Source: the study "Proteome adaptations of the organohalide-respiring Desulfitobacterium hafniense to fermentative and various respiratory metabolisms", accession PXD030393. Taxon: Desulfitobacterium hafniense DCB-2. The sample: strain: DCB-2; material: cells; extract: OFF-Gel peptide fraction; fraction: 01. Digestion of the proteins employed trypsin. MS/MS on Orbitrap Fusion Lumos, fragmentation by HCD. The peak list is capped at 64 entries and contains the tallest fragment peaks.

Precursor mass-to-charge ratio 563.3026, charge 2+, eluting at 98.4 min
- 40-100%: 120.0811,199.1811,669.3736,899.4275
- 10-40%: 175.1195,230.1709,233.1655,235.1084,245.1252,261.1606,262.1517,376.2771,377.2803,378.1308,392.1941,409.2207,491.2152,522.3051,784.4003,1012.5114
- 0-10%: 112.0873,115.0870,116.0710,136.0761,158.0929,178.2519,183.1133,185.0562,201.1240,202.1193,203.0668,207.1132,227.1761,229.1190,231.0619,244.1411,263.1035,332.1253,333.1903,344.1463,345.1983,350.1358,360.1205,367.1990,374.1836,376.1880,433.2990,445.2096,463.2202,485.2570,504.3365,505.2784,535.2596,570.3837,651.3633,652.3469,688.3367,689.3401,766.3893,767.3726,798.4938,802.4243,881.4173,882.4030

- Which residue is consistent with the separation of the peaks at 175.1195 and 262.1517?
  The gap is 87.0322, which matches serine (S), residue mass 87.0320.

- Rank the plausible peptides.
  LIDDFIFSR - 0.99

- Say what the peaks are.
  112.0873 -> imm. R-NH3 | 120.0811 -> imm. F | 158.0929 -> y1-NH3 | 175.1195 -> y1 | 199.1811 -> a2 | 201.1240 -> internal-ID-CO | 203.0668 -> internal-DD-CO | 207.1132 -> internal-FS-CO | 227.1761 -> b2 | 229.1190 -> internal-ID | 231.0619 -> internal-DD | 233.1655 -> internal-FI-CO | 235.1084 -> internal-FS | 244.1411 -> y2-H2O | 245.1252 -> y2-NH3 | 261.1606 -> internal-FI | 262.1517 -> y2 | 263.1035 -> internal-DF | 344.1463 -> internal-IDD | 376.1880 -> internal-DFI | 378.1308 -> internal-DDF | 392.1941 -> y3-NH3 | 409.2207 -> y3 | 491.2152 -> internal-IDDF | 505.2784 -> y4-NH3 | 522.3051 -> y4 | 651.3633 -> y5-H2O | 652.3469 -> y5-NH3 | 669.3736 -> y5 | 766.3893 -> y6-H2O | 767.3726 -> y6-NH3 | 784.4003 -> y6 | 881.4173 -> y7-H2O | 882.4030 -> y7-NH3 | 899.4275 -> y7 | 1012.5114 -> y8

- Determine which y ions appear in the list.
  y1, y2, y3, y4, y5, y6, y7 and y8.

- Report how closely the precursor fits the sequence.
  The theoretical m/z is 563.3006, which gives an error of +3.6 ppm.

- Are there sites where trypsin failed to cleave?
  None were missed.